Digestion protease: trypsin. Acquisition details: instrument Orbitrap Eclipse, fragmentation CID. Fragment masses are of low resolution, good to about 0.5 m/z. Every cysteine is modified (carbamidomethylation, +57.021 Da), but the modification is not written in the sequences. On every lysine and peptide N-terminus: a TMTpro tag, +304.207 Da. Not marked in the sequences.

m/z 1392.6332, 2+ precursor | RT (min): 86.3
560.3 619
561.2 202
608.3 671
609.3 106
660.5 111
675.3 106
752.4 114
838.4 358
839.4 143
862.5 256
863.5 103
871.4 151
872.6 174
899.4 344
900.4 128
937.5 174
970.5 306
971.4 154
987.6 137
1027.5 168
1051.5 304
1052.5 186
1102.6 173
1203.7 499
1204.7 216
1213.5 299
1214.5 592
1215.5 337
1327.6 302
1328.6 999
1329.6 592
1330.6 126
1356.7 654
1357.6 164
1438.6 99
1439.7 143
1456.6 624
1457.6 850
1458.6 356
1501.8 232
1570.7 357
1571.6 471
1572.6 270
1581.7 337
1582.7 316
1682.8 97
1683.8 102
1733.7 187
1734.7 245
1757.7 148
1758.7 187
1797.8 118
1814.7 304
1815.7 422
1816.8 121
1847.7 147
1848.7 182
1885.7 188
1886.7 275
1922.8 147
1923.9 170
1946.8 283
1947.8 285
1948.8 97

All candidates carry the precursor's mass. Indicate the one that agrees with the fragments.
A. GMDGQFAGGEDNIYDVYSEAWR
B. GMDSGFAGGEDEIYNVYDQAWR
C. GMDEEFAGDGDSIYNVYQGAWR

Selected: B, GMDSGFAGGEDEIYNVYDQAWR. Matches (b and y ions) = 2 for A, 24 for B and 2 for C.

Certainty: 0.99
Interpreted peaks: 560.3 -> y4, 675.3 -> y5, 838.4 -> y6, 937.5 -> y7, 1051.5 -> y8, 1214.5 -> y9, 1327.6 -> y10, 1456.6 -> y11, 1571.6 -> y12, 1757.7 -> y14, 1814.7 -> y15, 1885.7 -> y16, 608.3 -> b3, 752.4 -> b5, 899.4 -> b6, 970.5 -> b7, 1027.5 -> b8, 1213.5 -> b10, 1328.6 -> b11, 1457.6 -> b12, 1570.7 -> b13, 1733.7 -> b14, 1847.7 -> b15, 1946.8 -> b16, 1438.6 -> y11-H2O, 1682.8 -> y13-H2O, 1797.8 -> y15-NH3, 871.4 -> a6, 1439.7 -> y11-NH3 or b12-H2O, 561.2 -> y4 13C, 609.3 -> b3 13C, 839.4 -> y6 13C, 900.4 -> b6 13C, 971.4 -> b7 13C, 1052.5 -> y8 13C, 1215.5 -> y9 13C, 1329.6 -> b11 13C, 1458.6 -> b12 13C, 1572.6 -> y12 13C, 1683.8 -> y13-H2O 13C, 1734.7 -> b14 13C, 1758.7 -> y14 13C, 1815.7 -> y15 13C, 1848.7 -> b15 13C, 1947.8 -> b16 13C